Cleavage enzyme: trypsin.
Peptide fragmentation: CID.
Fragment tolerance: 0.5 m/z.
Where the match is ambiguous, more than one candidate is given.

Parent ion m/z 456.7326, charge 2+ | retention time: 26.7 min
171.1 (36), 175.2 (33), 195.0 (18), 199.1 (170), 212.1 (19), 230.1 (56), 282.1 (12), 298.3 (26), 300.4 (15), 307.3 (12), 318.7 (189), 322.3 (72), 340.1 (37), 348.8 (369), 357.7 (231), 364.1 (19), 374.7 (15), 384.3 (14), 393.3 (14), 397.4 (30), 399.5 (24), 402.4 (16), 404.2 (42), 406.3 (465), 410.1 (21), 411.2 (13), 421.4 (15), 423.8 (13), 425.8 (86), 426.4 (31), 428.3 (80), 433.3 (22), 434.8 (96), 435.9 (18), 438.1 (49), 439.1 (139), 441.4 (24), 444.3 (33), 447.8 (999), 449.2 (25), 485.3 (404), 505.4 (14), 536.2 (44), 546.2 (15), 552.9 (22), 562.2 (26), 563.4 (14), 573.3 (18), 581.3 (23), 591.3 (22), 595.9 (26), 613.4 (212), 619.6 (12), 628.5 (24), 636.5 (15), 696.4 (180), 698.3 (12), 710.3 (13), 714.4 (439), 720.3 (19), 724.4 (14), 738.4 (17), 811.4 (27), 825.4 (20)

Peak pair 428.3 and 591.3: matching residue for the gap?
The spacing of 163.0 matches tyrosine (Y), whose residue mass is 163.1.

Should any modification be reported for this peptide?
No modifications to list.

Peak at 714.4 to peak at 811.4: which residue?
The step is 97.0; proline (P) has residue mass 97.1 and matches it.

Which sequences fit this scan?
- TPTQYFR	0.99

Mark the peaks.
- y1, 175.2
- y2, 322.3
- y3, 485.3
- y4, 613.4
- y5, 714.4
- y5++, 357.7
- y6, 811.4
- y6++, 406.3
- b2, 199.1
- b4, 428.3
- b5, 591.3
- y5-H2O, 696.4
- y5-H2O++, 348.8
- a2, 171.1
- precursor-H2O++, 447.8